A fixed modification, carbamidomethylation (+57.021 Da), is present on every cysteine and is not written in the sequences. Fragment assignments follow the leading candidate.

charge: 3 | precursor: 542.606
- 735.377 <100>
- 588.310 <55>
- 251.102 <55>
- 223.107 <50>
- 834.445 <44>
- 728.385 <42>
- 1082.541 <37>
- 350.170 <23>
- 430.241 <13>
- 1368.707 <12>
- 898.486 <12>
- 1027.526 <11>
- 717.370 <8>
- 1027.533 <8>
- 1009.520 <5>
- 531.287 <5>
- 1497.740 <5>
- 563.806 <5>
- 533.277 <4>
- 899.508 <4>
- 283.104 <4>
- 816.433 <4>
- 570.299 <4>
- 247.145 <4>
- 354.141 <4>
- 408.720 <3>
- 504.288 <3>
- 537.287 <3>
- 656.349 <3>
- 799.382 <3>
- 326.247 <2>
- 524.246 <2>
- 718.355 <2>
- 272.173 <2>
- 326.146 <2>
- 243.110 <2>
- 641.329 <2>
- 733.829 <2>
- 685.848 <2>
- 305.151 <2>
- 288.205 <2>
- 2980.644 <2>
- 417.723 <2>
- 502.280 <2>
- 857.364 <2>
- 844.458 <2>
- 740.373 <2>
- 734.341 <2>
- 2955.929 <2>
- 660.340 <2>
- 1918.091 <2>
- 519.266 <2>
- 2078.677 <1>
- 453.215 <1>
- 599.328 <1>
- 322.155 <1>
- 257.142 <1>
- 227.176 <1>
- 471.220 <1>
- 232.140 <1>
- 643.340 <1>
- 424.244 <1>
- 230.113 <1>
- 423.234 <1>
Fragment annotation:
- 423.234: y3 +TFR
- 728.385: y6 +PAH
- 898.486: y8 +GL
- 1027.533: y9 +E
- 563.806: y10++ +V
- 599.328: y11++ +A
- 656.349: y13++ +GG
- 1368.707: y14 +G
- 1497.740: y15 +E
- 1009.520: y9-H2O
- 740.373: y15-H2O++
- 354.141: b5-H2O
- 230.113: a3
Potential peptides: {"GAEGGGAVEGLPAHTFR": "99%"}
Mods: none; Intensity explained: 17%; Cleavages seen: 9 of 16; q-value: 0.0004; Measured neutral mass: 1624.796 Da; Residues the ladder does not order: G1-A2, G10-L11, P12-H14, T15-R17

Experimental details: Sample source (organism): Pseudomonas aeruginosa BWHPSA046. Sample details: strain: PAO1; material: total cell lysate; extract: streptavidin enrichment of desthiobiotin-clicked proteins. Peptides were produced with trypsin as the protease. Instrument: Q Exactive Plus. Charge deconvolution was applied to those fragments whose charge was readable.